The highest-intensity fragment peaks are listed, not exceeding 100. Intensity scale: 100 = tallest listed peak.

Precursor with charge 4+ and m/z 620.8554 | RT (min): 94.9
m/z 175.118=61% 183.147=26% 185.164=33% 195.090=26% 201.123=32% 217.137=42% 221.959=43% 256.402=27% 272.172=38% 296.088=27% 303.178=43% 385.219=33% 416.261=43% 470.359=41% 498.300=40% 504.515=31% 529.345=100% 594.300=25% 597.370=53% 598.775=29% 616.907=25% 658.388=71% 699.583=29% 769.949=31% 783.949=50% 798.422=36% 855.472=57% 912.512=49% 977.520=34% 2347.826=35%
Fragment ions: 175.12 (y1) | 201.12 (int. IS) | 303.18 (y2) | 385.22 (b3) | 416.26 (y3) | 498.30 (b4) | 529.35 (y4) | 597.37 (b5) | 658.39 (y5) | 855.47 (b16^2) | 912.51 (b8)
Likeliest peptide: RIDLVISDVRLPGMSGIELLQR [very likely]
Formula: C108H190N32O32S; Theoretical neutral mass: 2479.3945 Da; Error: -0.8 ppm; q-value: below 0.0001; From protein: Sigma54 dependent transcriptional regulator (NITMOv2_4539, A0A0K2GIZ2); Residues: 59-80; Taxon: Nitrospira moscoviensis; Precursor neutral mass: 2479.392 Da; Residues the ladder does not order: R1-D3, I6-D8, V9-G16

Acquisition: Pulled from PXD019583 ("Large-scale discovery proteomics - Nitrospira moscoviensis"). The origin of the sample is Nitrospira moscoviensis. Protease used: trypsin. Instrument used: Q Exactive.